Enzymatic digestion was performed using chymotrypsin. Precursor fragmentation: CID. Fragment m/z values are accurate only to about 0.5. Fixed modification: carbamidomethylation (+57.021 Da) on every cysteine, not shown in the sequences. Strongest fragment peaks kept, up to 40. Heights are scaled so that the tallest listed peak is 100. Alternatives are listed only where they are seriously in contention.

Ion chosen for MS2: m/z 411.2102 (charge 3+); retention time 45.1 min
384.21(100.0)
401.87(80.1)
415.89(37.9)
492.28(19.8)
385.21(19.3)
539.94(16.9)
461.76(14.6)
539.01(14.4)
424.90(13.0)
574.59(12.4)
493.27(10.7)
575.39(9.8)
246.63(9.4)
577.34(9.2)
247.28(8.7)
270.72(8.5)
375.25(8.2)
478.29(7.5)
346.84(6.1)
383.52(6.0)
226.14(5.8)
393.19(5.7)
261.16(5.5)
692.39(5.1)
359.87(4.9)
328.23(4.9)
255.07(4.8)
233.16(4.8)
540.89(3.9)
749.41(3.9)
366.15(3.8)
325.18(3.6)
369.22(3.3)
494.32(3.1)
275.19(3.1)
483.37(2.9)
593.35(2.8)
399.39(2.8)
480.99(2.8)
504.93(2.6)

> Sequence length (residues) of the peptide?
It has 10 residues.

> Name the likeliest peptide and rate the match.
KWYVDGVEVH - 99%

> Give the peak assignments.
  270.72 y5^2+
  328.23 y6^2+
  346.84 b5^2+
  375.25 b6^2+
  384.21 y3
  385.21 y3 isotope
  415.89 b7-18^2+
  424.90 b7^2+
  478.29 b3
  483.37 y4
  539.01 b9^2+
  577.34 b4
  692.39 b5
  749.41 b6

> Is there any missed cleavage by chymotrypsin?
Count: 2. Location: after W2 and Y3.

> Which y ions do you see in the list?
y3, y4, y5 and y6.

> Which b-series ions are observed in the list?
b3, b4, b5, b6, b7 and b9.